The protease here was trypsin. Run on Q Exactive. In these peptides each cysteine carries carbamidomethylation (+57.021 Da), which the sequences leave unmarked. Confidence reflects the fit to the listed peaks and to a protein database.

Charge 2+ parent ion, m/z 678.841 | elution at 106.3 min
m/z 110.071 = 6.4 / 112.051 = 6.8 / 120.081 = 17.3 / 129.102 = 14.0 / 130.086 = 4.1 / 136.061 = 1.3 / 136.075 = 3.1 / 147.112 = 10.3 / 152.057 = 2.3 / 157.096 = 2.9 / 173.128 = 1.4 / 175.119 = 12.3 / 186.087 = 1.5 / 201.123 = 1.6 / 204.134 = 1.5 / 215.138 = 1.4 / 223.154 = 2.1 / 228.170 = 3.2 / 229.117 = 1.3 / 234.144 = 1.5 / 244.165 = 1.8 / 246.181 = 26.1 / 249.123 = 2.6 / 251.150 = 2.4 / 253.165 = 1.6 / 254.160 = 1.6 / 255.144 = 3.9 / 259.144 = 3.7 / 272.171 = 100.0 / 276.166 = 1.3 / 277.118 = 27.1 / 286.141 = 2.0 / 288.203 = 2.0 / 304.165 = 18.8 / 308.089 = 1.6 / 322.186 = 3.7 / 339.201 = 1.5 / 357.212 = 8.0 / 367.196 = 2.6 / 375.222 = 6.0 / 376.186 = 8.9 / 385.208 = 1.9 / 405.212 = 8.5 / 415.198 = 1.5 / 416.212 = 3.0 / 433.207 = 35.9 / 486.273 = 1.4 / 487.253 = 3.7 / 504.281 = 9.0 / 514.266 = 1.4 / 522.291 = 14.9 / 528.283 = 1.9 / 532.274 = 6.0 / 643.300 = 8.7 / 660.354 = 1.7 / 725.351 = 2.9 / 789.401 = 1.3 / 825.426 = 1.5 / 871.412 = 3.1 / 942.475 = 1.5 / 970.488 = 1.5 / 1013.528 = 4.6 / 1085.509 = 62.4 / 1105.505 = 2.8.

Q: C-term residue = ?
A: It is arginine (R).

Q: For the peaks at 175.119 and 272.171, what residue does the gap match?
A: Here the gap is 97.052, a match for proline (P) with its residue mass of 97.053.

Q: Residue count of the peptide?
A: Length: 11 residues.

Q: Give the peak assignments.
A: 175.119 is y1 +R, 272.171 is y2 +P, 486.273 is y4 +VD, 528.283 is b4, 643.300 is b5 +D, 871.412 is b7 +VE, 970.488 is b8 +V, 1085.509 is b9 +D, 254.160 is y2-H2O, 255.144 is y2-NH3, 253.165 is b2-NH3, 725.351 is b6-NH3

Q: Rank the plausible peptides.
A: IREEDVEVDPR - almost certain, 99%